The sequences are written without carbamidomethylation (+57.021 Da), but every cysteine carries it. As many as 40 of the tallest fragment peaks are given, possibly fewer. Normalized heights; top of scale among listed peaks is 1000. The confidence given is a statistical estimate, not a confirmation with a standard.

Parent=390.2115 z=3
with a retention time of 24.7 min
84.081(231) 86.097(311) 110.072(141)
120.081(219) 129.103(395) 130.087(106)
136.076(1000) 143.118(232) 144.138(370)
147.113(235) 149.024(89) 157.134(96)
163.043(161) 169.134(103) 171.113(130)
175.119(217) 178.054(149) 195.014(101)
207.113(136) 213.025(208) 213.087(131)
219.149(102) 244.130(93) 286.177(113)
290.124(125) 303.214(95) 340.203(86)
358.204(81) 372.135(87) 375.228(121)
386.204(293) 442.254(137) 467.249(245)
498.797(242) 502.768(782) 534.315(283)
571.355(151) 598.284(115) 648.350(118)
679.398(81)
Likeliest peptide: KDAAPDPVVEK
Confidence: 0.99
Molecular formula: C51H85N13O18
Monoisotopic mass: 1167.6136 Da
Error: -0.8 ppm
Matched intensity: 21%
Cleavages seen: 5 of 10
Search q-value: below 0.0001
Protein match: Glucose-6-phosphate 1-dehydrogenase (G6PDH, D7FLD0)
Location: 79-89
Organism: Ectocarpus siliculosus
Peak labels: {"y1-H2O": 129.103, "b4": 386.204, "y1": 147.113, "K-NH3 immonium": 84.081, "y3": 375.228, "b6": 598.284, "y5^2": 286.177, "y1-NH3": 130.087, "b2": 244.130}

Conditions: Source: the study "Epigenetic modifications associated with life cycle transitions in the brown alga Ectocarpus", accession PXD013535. Organism(s): Ectocarpus siliculosus. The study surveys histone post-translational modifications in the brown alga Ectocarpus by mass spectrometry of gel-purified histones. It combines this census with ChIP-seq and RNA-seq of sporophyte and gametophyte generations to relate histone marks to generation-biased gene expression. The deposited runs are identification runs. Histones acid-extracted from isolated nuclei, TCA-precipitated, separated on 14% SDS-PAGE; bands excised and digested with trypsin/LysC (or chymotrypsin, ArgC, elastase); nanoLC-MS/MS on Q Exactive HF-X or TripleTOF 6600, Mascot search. Conditions of this sample: strain: Ec32; material: histones from isolated nuclei; extract: acid-extracted histones, SDS-PAGE gel band, protease digest. Digestion was done with trypsin. Peptides were fragmented with HCD and the spectra were recorded on Q Exactive HF-X.